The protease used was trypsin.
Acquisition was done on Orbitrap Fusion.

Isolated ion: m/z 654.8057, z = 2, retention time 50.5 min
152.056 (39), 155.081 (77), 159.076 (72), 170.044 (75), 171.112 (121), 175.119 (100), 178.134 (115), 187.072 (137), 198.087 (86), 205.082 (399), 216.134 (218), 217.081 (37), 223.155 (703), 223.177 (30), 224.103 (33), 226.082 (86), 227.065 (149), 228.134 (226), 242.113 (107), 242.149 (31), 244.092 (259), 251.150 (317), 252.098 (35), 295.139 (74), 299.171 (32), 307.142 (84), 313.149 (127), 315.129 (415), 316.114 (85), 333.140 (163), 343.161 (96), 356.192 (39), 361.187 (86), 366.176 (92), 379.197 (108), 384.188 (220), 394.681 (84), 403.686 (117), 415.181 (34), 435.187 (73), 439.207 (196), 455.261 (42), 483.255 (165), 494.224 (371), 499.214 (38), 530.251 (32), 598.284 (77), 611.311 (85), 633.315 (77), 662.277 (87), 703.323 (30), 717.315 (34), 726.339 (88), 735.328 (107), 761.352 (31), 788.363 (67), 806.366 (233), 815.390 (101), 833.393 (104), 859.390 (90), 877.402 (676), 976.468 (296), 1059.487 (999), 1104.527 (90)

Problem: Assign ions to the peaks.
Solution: 155.081 int PG | 159.076 int SA | 171.112 int AV | 187.072 y2-H2O | 205.082 y2 | 216.134 b2 | 224.103 int PGS-H2O | 228.134 int VQ | 242.113 int PGS | 242.149 int AAV | 244.092 int QD | 299.171 int AVQ | 313.149 int PGSA | 315.129 y3-H2O | 316.114 y3-NH3 | 333.140 y3 | 343.161 int VQD | 361.187 b3-H2O | 379.197 b3 | 384.188 int PGSAA | 394.681 b8-H2O(2+) | 403.686 b8(2+) | 415.181 y4-NH3 | 439.207 b9(2+) | 483.255 int PGSAAV | 494.224 b4 | 717.315 b7-H2O | 735.328 b7 | 806.366 b8 | 815.390 y9 | 859.390 b9-H2O | 877.402 b9 | 976.468 b10 | 1104.527 b11

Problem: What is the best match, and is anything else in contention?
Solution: SKYDPGSAAVQDA
Confidence: 0.99

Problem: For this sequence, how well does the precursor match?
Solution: m/z (calc) = 654.8070; error = -1.9 ppm.

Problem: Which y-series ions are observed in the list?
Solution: y2, y3 and y9.

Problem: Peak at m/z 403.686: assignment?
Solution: The m/z 403.686 peak is b8(2+), meaning the first 8 residues (SKYDPGSA), charge 2+.